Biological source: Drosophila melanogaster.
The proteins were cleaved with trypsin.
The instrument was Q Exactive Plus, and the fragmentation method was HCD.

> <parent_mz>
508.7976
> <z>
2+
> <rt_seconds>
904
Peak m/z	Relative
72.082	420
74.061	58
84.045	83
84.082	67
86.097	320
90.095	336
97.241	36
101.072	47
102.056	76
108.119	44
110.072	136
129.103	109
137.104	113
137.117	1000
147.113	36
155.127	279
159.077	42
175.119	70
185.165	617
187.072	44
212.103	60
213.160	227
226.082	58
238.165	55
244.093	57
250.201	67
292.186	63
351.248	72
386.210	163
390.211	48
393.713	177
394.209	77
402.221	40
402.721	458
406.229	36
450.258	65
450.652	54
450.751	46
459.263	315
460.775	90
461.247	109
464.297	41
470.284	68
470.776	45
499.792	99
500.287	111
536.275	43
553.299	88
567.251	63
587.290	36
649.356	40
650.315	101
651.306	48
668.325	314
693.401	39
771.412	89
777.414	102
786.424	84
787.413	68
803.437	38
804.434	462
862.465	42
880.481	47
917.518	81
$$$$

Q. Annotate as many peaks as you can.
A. 72.082 -> imm. V, 86.097 -> imm. L/I, 110.072 -> imm. H, 137.117 -> y1-H2O, 155.127 -> y1, 185.165 -> a2, 213.160 -> b2, 250.201 -> internal-LK[Label:13C(6)15N(2)], 292.186 -> y2, 393.713 -> y6-H2O^2+, 394.209 -> y6-NH3^2+, 402.721 -> y6^2+, 406.229 -> y3, 450.258 -> y7-H2O^2+, 450.751 -> y7-NH3^2+, 459.263 -> y7^2+, 464.297 -> b4, 499.792 -> prec-H2O^2+, 500.287 -> prec-NH3^2+, 536.275 -> y4-NH3, 553.299 -> y4, 650.315 -> y5-H2O, 668.325 -> y5, 786.424 -> y6-H2O, 787.413 -> y6-NH3, 804.434 -> y6, 862.465 -> b7, 917.518 -> y7

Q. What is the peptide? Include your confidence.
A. VLK[Label:13C(6)15N(2)]DFNHK[Label:13C(6)15N(2)] (firm, 99%)

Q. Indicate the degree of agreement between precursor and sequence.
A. The m/z calculates to 508.7966, so the error is +2.0 ppm.